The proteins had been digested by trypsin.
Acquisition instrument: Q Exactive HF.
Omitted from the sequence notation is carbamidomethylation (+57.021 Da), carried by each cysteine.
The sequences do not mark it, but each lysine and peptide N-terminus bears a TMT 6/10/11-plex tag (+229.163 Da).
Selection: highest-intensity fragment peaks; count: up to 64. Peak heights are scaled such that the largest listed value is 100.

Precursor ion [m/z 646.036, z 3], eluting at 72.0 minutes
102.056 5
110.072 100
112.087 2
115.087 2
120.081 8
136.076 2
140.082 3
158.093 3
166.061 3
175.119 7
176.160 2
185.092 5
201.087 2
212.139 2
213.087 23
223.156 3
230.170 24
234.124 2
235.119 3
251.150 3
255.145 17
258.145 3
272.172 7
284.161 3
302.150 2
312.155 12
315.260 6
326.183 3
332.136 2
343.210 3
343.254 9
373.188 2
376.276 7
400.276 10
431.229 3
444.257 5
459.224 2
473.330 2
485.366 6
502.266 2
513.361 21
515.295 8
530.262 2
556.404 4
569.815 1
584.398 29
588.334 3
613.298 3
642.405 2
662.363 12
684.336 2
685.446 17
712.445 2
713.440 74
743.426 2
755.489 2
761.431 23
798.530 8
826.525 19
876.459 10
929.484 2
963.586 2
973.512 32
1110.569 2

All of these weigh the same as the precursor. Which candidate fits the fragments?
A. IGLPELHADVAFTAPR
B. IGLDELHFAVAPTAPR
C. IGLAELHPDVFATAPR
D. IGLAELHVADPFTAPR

Final answer: C, IGLAELHPDVFATAPR. b and y ion matches: 11 for A, 7 for B, 18 for C and 13 for D.

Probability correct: 99%
Marked peaks: 102.056 E immonium | 110.072 H immonium | 112.087 R-NH3 immonium | 120.081 F immonium | 158.093 y1-NH3+ | 175.119 y1+ | 185.092 internal-PD-CO | 201.087 internal-AE | 213.087 internal-PD | 223.156 internal-LH-CO | 230.170 whole tag | 235.119 internal-HP | 251.150 internal-LH | 255.145 y2-NH3+ | 272.172 y2+ | 312.155 internal-PDV | 315.260 a1+ | 326.183 y3-NH3+ | 343.210 y3+ | 343.254 b1+ | 400.276 b2+ | 444.257 y4+ | 459.224 internal-PDVF | 485.366 a3+ | 513.361 b3+ | 515.295 y5+ | 530.262 internal-PDVFA | 556.404 a4+ | 584.398 b4+ | 588.334 b9++ | 662.363 y6+ | 685.446 a5+ | 713.440 b5+ | 743.426 y7-H2O+ | 761.431 y7+ | 798.530 a6+ | 826.525 b6+ | 876.459 y8+ | 963.586 b7+ | 973.512 y9+ | 1110.569 y10+